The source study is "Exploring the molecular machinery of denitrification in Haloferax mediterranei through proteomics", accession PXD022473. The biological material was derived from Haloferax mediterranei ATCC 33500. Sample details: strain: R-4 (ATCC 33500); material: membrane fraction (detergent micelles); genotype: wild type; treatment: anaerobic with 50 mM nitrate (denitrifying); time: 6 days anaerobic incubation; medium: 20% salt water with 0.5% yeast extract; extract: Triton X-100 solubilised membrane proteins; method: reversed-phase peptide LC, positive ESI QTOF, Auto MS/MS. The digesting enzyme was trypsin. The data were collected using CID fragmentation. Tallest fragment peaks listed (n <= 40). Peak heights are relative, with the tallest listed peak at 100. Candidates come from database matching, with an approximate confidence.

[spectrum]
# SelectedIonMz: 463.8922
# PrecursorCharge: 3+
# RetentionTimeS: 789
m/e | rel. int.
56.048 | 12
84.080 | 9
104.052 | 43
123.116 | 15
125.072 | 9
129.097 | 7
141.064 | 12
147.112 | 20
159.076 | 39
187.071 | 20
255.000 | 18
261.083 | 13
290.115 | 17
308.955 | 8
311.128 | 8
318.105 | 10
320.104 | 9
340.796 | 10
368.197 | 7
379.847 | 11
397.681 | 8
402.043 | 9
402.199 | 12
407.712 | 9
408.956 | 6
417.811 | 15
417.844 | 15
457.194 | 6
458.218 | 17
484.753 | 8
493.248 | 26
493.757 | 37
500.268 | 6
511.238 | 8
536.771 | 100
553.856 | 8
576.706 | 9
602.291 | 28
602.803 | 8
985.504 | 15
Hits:
  GEMSPGRPQTSDK (probable)
Modifications: none | Formula: C55H92N18O22S | Error: +13.9 ppm | Backbone bonds with an ion: 4 of 12 | Source protein: 4Fe-4S dicluster domain-containing protein (hmoA, I3R6N9) | Location: 210-222 | Protein's organism: Haloferax mediterranei
Peak assignments:
- immonium K-17, 84.08
- immonium M, 104.05
- y1, 147.11
- a2, 159.08
- b2, 187.07
- a3, 290.12
- b8-18^2, 397.68
- y10^2, 536.77
- y11^2, 602.29
- y9, 985.50